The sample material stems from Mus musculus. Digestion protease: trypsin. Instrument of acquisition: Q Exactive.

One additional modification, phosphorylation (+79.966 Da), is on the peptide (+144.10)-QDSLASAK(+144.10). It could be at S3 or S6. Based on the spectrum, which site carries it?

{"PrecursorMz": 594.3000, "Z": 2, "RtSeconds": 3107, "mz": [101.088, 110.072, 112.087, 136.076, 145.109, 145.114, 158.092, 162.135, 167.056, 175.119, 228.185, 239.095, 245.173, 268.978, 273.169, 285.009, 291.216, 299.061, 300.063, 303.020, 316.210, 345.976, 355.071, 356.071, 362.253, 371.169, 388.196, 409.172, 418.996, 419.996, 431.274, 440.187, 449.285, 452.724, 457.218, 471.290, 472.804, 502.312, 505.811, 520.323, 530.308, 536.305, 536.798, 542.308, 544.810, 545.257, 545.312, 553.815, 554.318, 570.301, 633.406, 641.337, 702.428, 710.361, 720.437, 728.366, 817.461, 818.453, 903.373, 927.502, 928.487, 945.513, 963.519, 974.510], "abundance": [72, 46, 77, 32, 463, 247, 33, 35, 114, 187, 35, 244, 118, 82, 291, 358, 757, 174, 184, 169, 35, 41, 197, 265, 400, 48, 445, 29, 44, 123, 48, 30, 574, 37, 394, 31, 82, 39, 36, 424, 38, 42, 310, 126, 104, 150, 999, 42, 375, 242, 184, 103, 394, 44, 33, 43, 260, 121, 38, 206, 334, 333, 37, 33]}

Answer: S3 ((+144.10)-QDS(+79.97)LASAK(+144.10)). Checked against y3 at 449.285, y4 at 520.323 and y5 at 633.406: S3 fits, no fit for S6.

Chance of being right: 0.99
Peak labels:
y1	291.216
y2	362.253
y3	449.285
y4	520.323
y5	633.406
b1	273.169
b2	388.196
y3-H2O	431.274
y4-H2O	502.312
y6-H3PO4	702.428
y7-H3PO4	817.461
b2-NH3	371.169
b3-H3PO4	457.218
b4-H3PO4	570.301
b5-H3PO4	641.337
b6-H3PO4	728.366
a1	245.173
p-H3PO4(2+)	545.312
cleaved tag	145.109